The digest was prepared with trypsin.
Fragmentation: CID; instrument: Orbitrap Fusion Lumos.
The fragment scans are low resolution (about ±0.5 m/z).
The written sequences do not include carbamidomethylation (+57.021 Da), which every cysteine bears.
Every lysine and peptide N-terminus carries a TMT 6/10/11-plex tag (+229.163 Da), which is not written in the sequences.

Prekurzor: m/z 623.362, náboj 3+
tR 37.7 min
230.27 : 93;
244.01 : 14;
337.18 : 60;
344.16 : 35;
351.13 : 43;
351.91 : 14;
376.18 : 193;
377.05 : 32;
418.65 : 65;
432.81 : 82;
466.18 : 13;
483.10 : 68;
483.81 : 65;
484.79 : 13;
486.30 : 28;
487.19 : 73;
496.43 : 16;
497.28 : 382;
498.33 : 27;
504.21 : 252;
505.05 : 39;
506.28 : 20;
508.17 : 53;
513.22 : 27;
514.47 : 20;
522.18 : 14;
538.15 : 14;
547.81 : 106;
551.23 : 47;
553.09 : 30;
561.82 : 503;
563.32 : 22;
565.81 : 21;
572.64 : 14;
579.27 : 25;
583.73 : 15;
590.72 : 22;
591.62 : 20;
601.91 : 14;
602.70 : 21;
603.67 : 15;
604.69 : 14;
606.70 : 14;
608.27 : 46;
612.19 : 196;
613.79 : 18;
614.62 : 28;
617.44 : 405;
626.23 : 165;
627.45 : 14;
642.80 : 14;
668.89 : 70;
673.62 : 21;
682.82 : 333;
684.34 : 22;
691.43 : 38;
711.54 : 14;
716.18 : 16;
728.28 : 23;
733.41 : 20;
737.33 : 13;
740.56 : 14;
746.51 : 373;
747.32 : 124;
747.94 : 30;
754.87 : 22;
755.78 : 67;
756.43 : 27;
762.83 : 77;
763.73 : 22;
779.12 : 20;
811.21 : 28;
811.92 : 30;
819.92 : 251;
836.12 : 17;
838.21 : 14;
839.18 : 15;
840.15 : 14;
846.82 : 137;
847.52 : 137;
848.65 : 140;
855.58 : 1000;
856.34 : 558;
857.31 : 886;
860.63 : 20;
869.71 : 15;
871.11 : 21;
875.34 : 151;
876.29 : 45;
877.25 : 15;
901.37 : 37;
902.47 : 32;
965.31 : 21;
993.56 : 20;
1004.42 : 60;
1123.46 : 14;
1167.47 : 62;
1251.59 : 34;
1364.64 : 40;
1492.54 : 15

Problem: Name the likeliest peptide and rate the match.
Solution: NKYEEEIQK
Match probability: 0.99
Competing matches: none

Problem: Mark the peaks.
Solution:
- 344.16: b1
- 351.13: b2^2
- 376.18: y1
- 377.05: y1 M+1
- 432.81: b3^2
- 486.30: y2-H2O
- 487.19: y2-NH3
- 497.28: b4^2
- 504.21: y2
- 505.05: y2 M+1
- 561.82: b5^2
- 626.23: b6^2
- 682.82: b7^2
- 684.34: b2-NH3
- 746.51: y4
- 747.32: y4 M+1
- 762.83: y8^2
- 847.52: b3-NH3
- 875.34: y5
- 876.29: y5 M+1
- 1004.42: y6
- 1167.47: y7
- 1251.59: b6
- 1364.64: b7

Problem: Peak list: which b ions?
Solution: b1, b2, b3, b4, b5, b6 and b7.

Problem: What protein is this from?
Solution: Keratin, type II cytoskeletal 8 (KRT4, A0A8D0U081), residues 163 to 171 (not unique: other genes encoding it, 10).

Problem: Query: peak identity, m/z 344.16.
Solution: mz=344.16; ion=b1; description=the first residue (N), charge 1+